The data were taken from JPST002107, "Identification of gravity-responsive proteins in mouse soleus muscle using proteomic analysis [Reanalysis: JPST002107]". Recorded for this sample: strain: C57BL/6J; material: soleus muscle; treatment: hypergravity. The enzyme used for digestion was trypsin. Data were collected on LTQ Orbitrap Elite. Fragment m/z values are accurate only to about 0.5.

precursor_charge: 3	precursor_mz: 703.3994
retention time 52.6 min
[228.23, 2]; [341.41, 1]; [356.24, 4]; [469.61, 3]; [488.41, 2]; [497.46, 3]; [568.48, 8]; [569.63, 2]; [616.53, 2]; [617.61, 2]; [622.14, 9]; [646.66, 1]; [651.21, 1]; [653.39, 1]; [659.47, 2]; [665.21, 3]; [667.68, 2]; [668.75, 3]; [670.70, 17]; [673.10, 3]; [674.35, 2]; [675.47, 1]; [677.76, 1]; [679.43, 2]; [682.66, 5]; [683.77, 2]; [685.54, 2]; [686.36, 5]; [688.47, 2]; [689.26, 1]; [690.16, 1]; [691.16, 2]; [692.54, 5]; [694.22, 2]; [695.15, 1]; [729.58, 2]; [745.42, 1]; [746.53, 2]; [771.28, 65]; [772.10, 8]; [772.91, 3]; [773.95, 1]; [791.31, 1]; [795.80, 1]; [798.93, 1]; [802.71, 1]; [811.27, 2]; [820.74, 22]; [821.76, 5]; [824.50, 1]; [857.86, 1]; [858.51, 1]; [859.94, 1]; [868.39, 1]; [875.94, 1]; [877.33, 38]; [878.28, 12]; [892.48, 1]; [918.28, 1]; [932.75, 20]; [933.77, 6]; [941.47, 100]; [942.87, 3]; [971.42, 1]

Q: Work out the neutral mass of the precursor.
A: The m/z less the proton mass (1.00728), all multiplied by 3, is 2107.176 Da.

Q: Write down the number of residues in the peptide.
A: Its length is 18 residues.

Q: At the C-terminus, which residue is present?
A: Arginine (R)

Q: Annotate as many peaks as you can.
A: 673.10 -> y11++ | 771.28 -> y13++ | 820.74 -> y14++ | 877.33 -> y15++ | 941.47 -> y16++ | 670.70 -> y17+++ | 356.24 -> b3+ | 568.48 -> b5+ | 682.66 -> b12++ | 569.63 -> b5+ 13C

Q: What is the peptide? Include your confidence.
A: VKQLVPVRDQSLQEELAR (almost certain, 99%)

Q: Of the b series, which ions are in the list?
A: b3, b5 and b12.

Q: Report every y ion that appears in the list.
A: y11, y13, y14, y15, y16 and y17.